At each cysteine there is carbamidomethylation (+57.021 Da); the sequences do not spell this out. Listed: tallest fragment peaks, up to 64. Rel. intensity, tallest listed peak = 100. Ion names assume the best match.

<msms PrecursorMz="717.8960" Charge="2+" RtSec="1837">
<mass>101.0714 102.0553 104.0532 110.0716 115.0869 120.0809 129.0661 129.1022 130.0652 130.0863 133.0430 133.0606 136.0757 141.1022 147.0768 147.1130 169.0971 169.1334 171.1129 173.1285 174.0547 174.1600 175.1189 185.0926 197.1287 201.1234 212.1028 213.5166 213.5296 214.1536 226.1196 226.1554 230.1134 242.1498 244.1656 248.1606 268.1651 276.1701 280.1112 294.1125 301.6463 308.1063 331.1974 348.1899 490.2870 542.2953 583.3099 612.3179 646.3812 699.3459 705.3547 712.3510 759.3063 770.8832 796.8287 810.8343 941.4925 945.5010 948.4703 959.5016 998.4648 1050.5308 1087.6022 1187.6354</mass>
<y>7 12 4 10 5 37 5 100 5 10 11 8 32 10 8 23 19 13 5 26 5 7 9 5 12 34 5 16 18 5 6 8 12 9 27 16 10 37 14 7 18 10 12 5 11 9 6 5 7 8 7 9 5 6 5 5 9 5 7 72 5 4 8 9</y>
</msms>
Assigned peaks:
129.1022 y1-H2O
959.5016 y9
120.0809 imm(F)
201.1234 b2
173.1285 a2
147.1130 y1
248.1606 y2
102.0553 imm(E)
490.2870 y4
130.0863 y1-NH3
941.4925 y9-H2O
1187.6354 b11
1087.6022 y10
646.3812 y6
583.3099 internal PTN(deam)GVL
348.1899 b3
945.5010 b9
Call: SLFKPTN(deam)GVLETK
Chance of being right: 95%
Not ruled out: none in contention
Elemental formula: C65H107N15O21
Error: +0.6 ppm
Bond coverage: 7 of 12
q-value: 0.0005
Protein: Vitamin K-dependent protein S (pros1.L, A0A8J0UCB6)
Position in protein: 459-471
Neutral mass: 1433.777 Da
Residues the ladder does not order: S1-L2, P5-N7, G8-V9, L10-E11

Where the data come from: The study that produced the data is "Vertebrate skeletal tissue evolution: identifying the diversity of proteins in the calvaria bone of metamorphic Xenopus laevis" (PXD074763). Origin (species): Xenopus laevis. The sample: material: calvaria bone (frontoparietal); time: stage NF60 (metamorphic tadpole). Peptides were generated by digestion with trypsin. Acquired on Q Exactive HF-X with HCD.